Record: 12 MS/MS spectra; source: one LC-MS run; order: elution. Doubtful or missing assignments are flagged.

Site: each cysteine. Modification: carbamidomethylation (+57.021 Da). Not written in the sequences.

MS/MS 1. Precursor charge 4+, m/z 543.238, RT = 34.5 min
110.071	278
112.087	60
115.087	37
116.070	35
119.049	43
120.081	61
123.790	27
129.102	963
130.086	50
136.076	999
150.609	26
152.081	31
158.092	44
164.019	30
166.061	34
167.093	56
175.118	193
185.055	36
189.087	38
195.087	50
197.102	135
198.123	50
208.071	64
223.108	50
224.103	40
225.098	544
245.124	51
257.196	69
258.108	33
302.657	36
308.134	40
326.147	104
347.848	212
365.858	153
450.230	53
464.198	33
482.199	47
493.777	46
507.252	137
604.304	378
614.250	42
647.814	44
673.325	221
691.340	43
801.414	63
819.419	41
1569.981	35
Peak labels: 175.118 [y1 +R], 450.230 [y4 +STS], 507.252 [y5 +G], 604.304 [y6 +P], 302.657 [y6++], 691.340 [y7 +S], 819.419 [y8 +K], 225.098 [b2 +SH], 326.147 [b3 +T], 614.250 [b6 +SSN], 158.092 [y1-NH3], 245.124 [y2-NH3], 673.325 [y7-H2O], 801.414 [y8-H2O], 647.814 [y12-H3PO4++], 308.134 [b3-H2O], 482.199 [b5-H2O], 197.102 [a2], 189.087 [internal TS], 257.196 [internal KK], 110.071 [H immonium], 112.087 [R-NH3 immonium], 136.076 [Y immonium]
Likeliest peptide: SHTSSNYDS[Phospho]YKKSPGSTSR isolated at M+1
Estimated probability: 0.65
Alternative assignments: SHTSSNYDSYKKS[Phospho]PGSTSR isolated at M+1, probability 0.25
Too few site-determining ions to place the modification firmly.
Observed mass: 2168.923 Da (M+1 peak)

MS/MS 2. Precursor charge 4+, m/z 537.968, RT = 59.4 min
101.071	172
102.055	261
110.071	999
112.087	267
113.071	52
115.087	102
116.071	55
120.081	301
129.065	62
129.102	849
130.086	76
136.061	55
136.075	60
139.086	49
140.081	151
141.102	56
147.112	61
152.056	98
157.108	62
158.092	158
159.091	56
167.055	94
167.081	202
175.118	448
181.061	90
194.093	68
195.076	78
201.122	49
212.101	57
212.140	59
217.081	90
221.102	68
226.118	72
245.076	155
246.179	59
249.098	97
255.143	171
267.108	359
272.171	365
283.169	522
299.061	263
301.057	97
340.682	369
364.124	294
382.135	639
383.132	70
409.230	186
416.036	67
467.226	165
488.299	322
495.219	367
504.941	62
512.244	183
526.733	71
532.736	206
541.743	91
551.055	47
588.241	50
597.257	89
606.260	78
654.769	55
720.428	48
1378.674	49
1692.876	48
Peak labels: 175.118 [y1 +R], 272.171 [y2 +P], 409.230 [y3 +H], 283.169 [y4++ +R], 340.682 [y5++ +D], 267.108 [b2 +HE], 382.135 [b3 +D], 495.219 [b4 +L], 157.108 [y1-H2O], 158.092 [y1-NH3], 255.143 [y2-NH3], 541.743 [y9-H3PO4++], 249.098 [b2-H2O], 364.124 [b3-H2O], 467.226 [a4], 217.081 [internal TD], 245.076 [internal ED], 101.071 [Q immonium], 102.055 [E immonium], 110.071 [H immonium], 112.087 [R-NH3 immonium]
Likeliest peptide: HEDLQTDES[Phospho]SMDDRHPR isolated at M+1
Estimated probability: 0.65
Alternative assignments: HEDLQTDESS[Phospho]MDDRHPR isolated at M+1, probability 0.30
Too few site-determining ions to place the modification firmly.
Observed mass: 2147.843 Da (M+1 peak)

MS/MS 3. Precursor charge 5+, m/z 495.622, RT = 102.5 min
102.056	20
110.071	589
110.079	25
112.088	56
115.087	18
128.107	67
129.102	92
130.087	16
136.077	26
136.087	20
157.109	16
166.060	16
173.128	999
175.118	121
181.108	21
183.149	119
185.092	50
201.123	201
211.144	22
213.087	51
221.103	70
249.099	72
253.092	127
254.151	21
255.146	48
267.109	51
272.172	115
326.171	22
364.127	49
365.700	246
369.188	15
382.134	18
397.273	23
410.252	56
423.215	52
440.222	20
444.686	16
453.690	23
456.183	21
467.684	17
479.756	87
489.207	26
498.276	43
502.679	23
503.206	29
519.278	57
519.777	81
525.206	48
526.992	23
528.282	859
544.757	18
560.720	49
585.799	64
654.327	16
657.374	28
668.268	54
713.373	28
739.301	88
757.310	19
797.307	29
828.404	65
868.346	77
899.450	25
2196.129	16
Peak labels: 175.118 [y1 +R], 272.172 [y2 +P], 365.700 [y6++], 423.215 [y7++ +D], 479.756 [y8++ +L], 528.282 [y9++ +P], 585.799 [y10++ +D], 654.327 [y11++ +H], 201.123 [b2 +SL], 157.109 [y1-H2O], 255.146 [y2-NH3], 498.276 [y4-NH3], 713.373 [y6-NH3], 828.404 [y7-NH3], 519.278 [y9-H2O++], 254.151 [b3-H2O], 173.128 [a2], 183.149 [internal PL-CO], 185.092 [internal PD-CO], 211.144 [internal PL], 213.087 [internal PD], 249.099 [internal EH-H2O], 253.092 [internal HD], 267.109 [internal EH], 326.171 [internal DPL], 364.127 [internal DEH-H2O], 369.188 [internal PDR], 382.134 [internal DEH], 440.222 [internal APDR], 102.056 [E immonium], 110.071 [H immonium], 112.088 [R-NH3 immonium], 519.777 [y9-H2O++ isotope]
Likeliest peptide: SLAPDRS[Phospho]DDEHDPLDNTSRPR isolated at M+1
Estimated probability: 0.90
Alternative assignments: -
Explained intensity: 80% | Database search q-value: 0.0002 | Observed mass: 2473.074 Da (M+1 peak)

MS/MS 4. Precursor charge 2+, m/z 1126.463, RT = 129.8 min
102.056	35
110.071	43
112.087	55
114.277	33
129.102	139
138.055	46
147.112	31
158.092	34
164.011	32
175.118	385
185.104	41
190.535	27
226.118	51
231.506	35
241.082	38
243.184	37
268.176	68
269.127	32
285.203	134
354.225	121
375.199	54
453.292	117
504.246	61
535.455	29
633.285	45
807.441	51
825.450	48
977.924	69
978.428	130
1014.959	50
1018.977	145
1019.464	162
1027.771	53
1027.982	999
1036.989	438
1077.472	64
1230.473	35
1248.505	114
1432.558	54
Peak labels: 175.118 [y1 +R], 375.199 [y3 +AE], 504.246 [y4 +E], 633.285 [y5 +E], 1248.505 [y10], 285.203 [b2 +KR], 158.092 [y1-NH3], 1432.558 [y12-H3PO4], 268.176 [b2-NH3], 354.225 [b3-H3PO4], 453.292 [b4-H3PO4], 102.056 [E immonium], 112.087 [R-NH3 immonium]
Likeliest peptide: KRS[Phospho]VAVS[Phospho]DEEEVEEEAER isolated at M+1
Estimated probability: 0.99
Alternative assignments: -
Explained intensity: 31% | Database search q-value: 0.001 | Observed mass: 2250.911 Da (M+1 peak)

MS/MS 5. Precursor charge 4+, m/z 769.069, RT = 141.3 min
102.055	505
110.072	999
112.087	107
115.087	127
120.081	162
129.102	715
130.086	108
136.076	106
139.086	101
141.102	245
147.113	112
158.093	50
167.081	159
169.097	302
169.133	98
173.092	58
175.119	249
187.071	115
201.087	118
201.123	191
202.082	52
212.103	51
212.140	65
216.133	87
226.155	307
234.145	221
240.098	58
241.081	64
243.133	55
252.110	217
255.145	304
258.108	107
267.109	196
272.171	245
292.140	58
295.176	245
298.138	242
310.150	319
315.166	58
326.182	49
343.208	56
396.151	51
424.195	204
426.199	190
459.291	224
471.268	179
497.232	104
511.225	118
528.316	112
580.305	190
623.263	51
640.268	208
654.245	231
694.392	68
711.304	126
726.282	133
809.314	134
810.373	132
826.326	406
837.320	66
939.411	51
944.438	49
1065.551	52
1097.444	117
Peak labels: 147.113 [y1 +K], 234.145 [y2 +S], 459.291 [y4 +PK], 810.373 [y7 +PSS[Phospho]], 173.092 [b2 +TA], 310.150 [b3 +H], 424.195 [b4 +N], 511.225 [b5 +S], 640.268 [b6 +E], 711.304 [b7 +A], 826.326 [b8 +D], 939.411 [b9 +L], 129.102 [y1-H2O], 130.086 [y1-NH3], 216.133 [y2-H2O], 528.316 [y5-H3PO4], 292.140 [b3-H2O], 809.314 [b8-NH3], 396.151 [internal EHE], 102.055 [E immonium], 110.072 [H immonium], 120.081 [F immonium]
Likeliest peptide: TAHNSEADLEES[Phospho]FNEHELEPSS[Phospho]PKSK isolated at M+1
Estimated probability: 0.85
Alternative assignments: TAHNSEADLEESFNEHELEPS[Phospho]S[Phospho]PKSK isolated at M+1, probability 0.05
Too few site-determining ions to place the modification firmly.
Explained intensity: 47% | Observed mass: 3072.247 Da (M+1 peak)

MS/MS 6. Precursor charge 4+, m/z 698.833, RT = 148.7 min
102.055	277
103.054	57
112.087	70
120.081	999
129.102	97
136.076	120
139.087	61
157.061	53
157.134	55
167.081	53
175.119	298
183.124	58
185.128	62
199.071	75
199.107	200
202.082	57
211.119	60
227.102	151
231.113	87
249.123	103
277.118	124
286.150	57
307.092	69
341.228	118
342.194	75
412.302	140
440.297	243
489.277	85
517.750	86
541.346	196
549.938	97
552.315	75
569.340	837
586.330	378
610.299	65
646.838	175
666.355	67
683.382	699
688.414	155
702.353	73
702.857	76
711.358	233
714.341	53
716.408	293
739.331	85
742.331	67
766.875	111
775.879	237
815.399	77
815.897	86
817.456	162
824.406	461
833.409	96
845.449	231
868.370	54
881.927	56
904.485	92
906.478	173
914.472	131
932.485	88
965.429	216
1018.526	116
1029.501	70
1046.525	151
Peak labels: 175.119 [y1 +R], 489.277 [y4 +SVQ], 586.330 [y5 +P], 683.382 [y6 +P], 342.194 [y6++], 341.228 [b3 +RAL], 440.297 [b4 +V], 569.340 [b5 +E], 716.408 [b6 +F], 845.449 [b7 +E], 932.485 [b8 +S], 1046.525 [b9 +N], 286.150 [y2-NH3], 666.355 [y6-NH3], 906.478 [y9-H3PO4], 646.838 [y12-H3PO4++], 711.358 [y13-H3PO4++], 775.879 [y14-H3PO4++], 824.406 [y15-H3PO4++], 211.119 [b2-NH3], 552.315 [b5-NH3], 914.472 [b8-H2O], 1029.501 [b9-NH3], 412.302 [a4], 541.346 [a5], 688.414 [a6], 817.456 [a7], 904.485 [a8], 1018.526 [a9], 157.134 [internal AL-CO], 185.128 [internal AL], 199.107 [internal PE-CO], 202.082 [internal SN], 227.102 [internal PE], 249.123 [internal EF-CO], 277.118 [internal EF], 742.331 [internal PEETRE], 102.055 [E immonium], 112.087 [R-NH3 immonium], 120.081 [F immonium]
Likeliest peptide: RALVEFESNPEETREPGS[Phospho]PPSVQR isolated at M+1
Estimated probability: 0.98
Alternative assignments: -
Explained intensity: 81% | Observed mass: 2791.303 Da (M+1 peak)

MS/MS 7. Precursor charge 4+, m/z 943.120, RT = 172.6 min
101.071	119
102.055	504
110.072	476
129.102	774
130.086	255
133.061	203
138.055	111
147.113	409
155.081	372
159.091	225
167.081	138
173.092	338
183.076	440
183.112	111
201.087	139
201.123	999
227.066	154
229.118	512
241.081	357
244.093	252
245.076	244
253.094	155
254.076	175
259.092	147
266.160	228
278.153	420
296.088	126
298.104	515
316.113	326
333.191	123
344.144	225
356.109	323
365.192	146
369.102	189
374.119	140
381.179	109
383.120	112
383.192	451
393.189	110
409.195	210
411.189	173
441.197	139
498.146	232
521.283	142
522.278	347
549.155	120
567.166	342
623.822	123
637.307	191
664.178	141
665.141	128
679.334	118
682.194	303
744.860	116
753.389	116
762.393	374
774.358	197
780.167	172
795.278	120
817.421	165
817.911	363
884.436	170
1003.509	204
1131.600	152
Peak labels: 147.113 [y1 +K], 278.153 [y2 +M], 409.195 [y3 +M], 522.278 [y4 +L], 637.307 [y5 +D], 774.358 [y6 +H], 1003.509 [y8 +TK], 1131.600 [y9 +K], 201.087 [b2 +EA], 316.113 [b3 +D], 129.102 [y1-H2O], 130.086 [y1-NH3], 753.389 [y13-H3PO4++], 817.421 [y14-H3PO4++], 183.076 [b2-H2O], 298.104 [b3-H2O], 411.189 [b4-H2O], 102.055 [a1], 173.092 [a2], 344.144 [internal DID], 356.109 [internal EED-H2O], 374.119 [internal EED], 101.071 [Q immonium], 110.072 [H immonium]
Likeliest peptide: EADIDSS[Phospho]DES[Phospho]DIEEDIDQPS[Phospho]AHKTKHDLMMK
Estimated probability: 0.20
Alternative assignments: EADIDS[Phospho]S[Phospho]DES[Phospho]DIEEDIDQPSAHKTKHDLMMK, probability 0.20; EADIDS[Phospho]SDES[Phospho]DIEEDIDQPS[Phospho]AHKTKHDLMMK, probability 0.15; EADIDS[Phospho]S[Phospho]DESDIEEDIDQPS[Phospho]AHKTKHDLMMK, probability 0.15
Too few site-determining ions to place the modification firmly.
Observed mass: 3768.451 Da

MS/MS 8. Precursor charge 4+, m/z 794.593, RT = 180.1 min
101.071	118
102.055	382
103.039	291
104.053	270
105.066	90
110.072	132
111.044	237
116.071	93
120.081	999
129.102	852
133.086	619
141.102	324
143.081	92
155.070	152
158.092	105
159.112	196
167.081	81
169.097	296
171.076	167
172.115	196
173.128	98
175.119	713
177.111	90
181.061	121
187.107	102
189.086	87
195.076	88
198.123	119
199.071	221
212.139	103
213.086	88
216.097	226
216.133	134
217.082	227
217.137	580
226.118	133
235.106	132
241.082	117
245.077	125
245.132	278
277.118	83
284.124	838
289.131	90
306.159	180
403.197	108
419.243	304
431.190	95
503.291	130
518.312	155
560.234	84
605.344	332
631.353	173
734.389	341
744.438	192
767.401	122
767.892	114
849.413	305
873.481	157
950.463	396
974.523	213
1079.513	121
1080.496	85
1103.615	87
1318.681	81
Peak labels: 175.119 [y1 +R], 306.159 [y2 +M], 419.243 [y3 +L], 518.312 [y4 +V], 605.344 [y5 +S], 734.389 [y6 +E], 849.413 [y7 +D], 950.463 [y8 +T], 1079.513 [y9 +E], 216.133 [b2 +KS], 158.092 [y1-NH3], 289.131 [y2-NH3], 198.123 [b2-H2O], 143.081 [b3-H2O++], 284.124 [internal PAD], 431.190 [internal PADF], 560.234 [internal PADFE], 102.055 [E immonium], 104.053 [M immonium], 120.081 [F immonium]
Likeliest peptide: KSSSGSSDSKESMST[Phospho]VPADFETDESVLMR isolated at M+1
Estimated probability: 0.15
Alternative assignments: KSSSGSSDSKESMS[Phospho]TVPADFETDESVLMR isolated at M+1, probability 0.15; KSSSGSSDSKES[Phospho]MSTVPADFETDESVLMR isolated at M+1, probability 0.15; KSS[Phospho]SGSSDSKESMSTVPADFETDESVLMR isolated at M+1, probability 0.10
Too few site-determining ions to place the modification firmly.
Observed mass: 3174.343 Da (M+1 peak)

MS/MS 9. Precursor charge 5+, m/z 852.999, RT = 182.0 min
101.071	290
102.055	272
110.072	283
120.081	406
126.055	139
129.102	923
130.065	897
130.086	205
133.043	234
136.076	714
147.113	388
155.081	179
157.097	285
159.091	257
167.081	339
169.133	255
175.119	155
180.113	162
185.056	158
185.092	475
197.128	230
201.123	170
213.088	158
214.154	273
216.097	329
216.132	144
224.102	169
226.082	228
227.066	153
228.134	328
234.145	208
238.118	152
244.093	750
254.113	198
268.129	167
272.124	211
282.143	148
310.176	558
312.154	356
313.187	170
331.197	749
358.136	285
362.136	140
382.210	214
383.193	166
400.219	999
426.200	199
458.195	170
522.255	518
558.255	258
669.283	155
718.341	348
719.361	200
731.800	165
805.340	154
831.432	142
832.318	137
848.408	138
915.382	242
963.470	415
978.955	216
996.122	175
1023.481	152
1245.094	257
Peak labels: 147.113 [y1 +K], 234.145 [y2 +S], 331.197 [y3 +P], 996.122 [y26+++], 244.093 [b2 +NE], 358.136 [b3 +N], 669.283 [b6 +PVD], 129.102 [y1-H2O], 130.086 [y1-NH3], 216.132 [y2-H2O], 313.187 [y3-H2O], 157.097 [y3-H2O++], 400.219 [y4-H3PO4], 978.955 [y17-H3PO4++], 226.082 [b2-H2O], 227.066 [b2-NH3], 915.382 [b8-H2O], 216.097 [a2], 282.143 [internal PPS], 312.154 [internal PVD], 383.193 [internal PPST], 426.200 [internal NPVD], 101.071 [Q immonium], 102.055 [E immonium], 136.076 [Y immonium]
Likeliest peptide: NENPVDYTVQIPPSTTYAITPMKRPMEEDGEEKS[Phospho]PSK isolated at M+2
Estimated probability: 0.85
Alternative assignments: -
Explained intensity: 47% | Observed mass: 4259.959 Da (M+2 peak)

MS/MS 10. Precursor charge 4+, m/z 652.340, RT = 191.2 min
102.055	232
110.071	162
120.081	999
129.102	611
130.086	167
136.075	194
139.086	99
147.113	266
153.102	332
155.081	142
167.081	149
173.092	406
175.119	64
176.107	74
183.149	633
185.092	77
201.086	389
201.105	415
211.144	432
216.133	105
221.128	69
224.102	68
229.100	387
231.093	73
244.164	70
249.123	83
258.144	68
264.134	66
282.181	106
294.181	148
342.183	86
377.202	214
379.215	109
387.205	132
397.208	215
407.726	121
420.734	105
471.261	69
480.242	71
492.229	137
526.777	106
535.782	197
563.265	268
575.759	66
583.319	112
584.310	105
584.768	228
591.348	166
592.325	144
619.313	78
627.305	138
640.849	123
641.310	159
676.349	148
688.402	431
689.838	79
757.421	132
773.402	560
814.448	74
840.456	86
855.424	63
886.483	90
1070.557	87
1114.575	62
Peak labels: 147.113 [y1 +K], 377.202 [y3 +TE], 492.229 [y4 +D], 563.265 [y5 +A], 676.349 [y6 +L], 773.402 [y7 +P], 387.205 [y7++], 886.483 [y8 +L], 1114.575 [y10 +PM], 216.133 [b2 +SK], 584.768 [b10++], 641.310 [b11++ +I], 689.838 [b12++ +P], 129.102 [y1-H2O], 130.086 [y1-NH3], 258.144 [y2-H2O], 420.734 [b8-H3PO4++], 471.261 [b9-H3PO4++], 1070.557 [b10-H3PO4], 535.782 [b10-H3PO4++], 575.759 [b10-H2O++], 592.325 [b11-H3PO4++], 640.849 [b12-H3PO4++], 282.181 [internal PLA], 342.183 [internal LPM], 397.208 [internal PLAD], 102.055 [E immonium]
Likeliest peptide: SKLS[Phospho]RQSATEIPLPMLPLADTEK isolated at M+1
Estimated probability: 0.55
Alternative assignments: SKLSRQS[Phospho]ATEIPLPMLPLADTEK isolated at M+1, probability 0.30; S[Phospho]KLSRQSATEIPLPMLPLADTEK isolated at M+1, probability 0.10
Too few site-determining ions to place the modification firmly.
Observed mass: 2605.331 Da (M+1 peak)

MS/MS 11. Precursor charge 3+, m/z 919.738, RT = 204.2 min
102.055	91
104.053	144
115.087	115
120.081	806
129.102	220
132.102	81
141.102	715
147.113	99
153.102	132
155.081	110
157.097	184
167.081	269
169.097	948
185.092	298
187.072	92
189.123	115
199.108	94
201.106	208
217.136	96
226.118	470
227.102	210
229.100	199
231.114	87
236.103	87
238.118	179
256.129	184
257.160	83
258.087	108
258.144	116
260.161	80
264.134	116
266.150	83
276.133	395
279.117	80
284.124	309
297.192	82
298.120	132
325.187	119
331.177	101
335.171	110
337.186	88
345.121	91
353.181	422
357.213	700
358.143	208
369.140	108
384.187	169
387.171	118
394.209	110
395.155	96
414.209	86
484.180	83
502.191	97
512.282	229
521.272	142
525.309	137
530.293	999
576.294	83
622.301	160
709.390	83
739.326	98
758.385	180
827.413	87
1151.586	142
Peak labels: 147.113 [y1 +K], 530.293 [y5], 758.385 [y7 +PM], 276.133 [b3 +GAF], 129.102 [y1-H2O], 257.160 [y2-H2O], 258.144 [y2-NH3], 512.282 [y5-H2O], 827.413 [y8-H3PO4], 414.209 [y8-H3PO4++], 1151.586 [y12-H3PO4], 576.294 [y12-H3PO4++], 226.118 [internal PAG], 238.118 [internal PGT-H2O], 256.129 [internal PGT], 284.124 [internal PEG], 325.187 [internal PAGV], 358.143 [internal PME], 384.187 [internal PGTQ], 387.171 [internal MPGT], 102.055 [E immonium], 104.053 [M immonium], 120.081 [F immonium]
Likeliest peptide: GAFMLEPEGMSPMEPAGVS[Phospho]PMPGTQK isolated at M+1
Estimated probability: 0.80
Alternative assignments: -
Observed mass: 2756.192 Da (M+1 peak)

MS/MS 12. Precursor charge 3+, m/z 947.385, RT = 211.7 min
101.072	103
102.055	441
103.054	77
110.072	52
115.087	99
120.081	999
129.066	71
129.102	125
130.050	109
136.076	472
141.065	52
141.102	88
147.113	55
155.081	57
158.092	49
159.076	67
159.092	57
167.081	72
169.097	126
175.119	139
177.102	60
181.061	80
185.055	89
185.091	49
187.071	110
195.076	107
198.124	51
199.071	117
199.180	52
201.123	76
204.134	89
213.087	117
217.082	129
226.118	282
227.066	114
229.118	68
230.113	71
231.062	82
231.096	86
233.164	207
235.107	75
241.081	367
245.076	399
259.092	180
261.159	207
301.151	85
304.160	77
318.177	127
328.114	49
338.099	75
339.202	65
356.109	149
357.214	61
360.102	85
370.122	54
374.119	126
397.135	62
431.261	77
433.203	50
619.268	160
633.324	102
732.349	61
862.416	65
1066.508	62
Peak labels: 147.113 [y1 +K], 204.134 [y2 +G], 318.177 [y3 +N], 431.261 [y4 +L], 633.324 [y6 +SD], 1066.508 [y10], 261.159 [b2 +IF], 129.102 [y1-H2O], 301.151 [y3-NH3], 233.164 [a2], 101.072 [Q immonium], 102.055 [E immonium], 120.081 [F immonium]
Likeliest peptide: IFIEDTDS[Phospho]ET[Phospho]EDFAGFTQSDLNGK isolated at M+1
Estimated probability: 0.35
Alternative assignments: IFIEDT[Phospho]DS[Phospho]ETEDFAGFTQSDLNGK isolated at M+1, probability 0.30; IFIEDT[Phospho]DSET[Phospho]EDFAGFTQSDLNGK isolated at M+1, probability 0.20
Too few site-determining ions to place the modification firmly.
Observed mass: 2839.133 Da (M+1 peak)

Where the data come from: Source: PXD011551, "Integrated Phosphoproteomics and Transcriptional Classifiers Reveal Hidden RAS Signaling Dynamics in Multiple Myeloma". Derived from Homo sapiens. Experimental condition: health: multiple myeloma; strain: MM.1S; extract: phosphopeptide enrichment (Fe3+-IMAC). Protein cleavage by trypsin. For these measurements the instrument was Q Exactive Plus and fragmentation was done by HCD.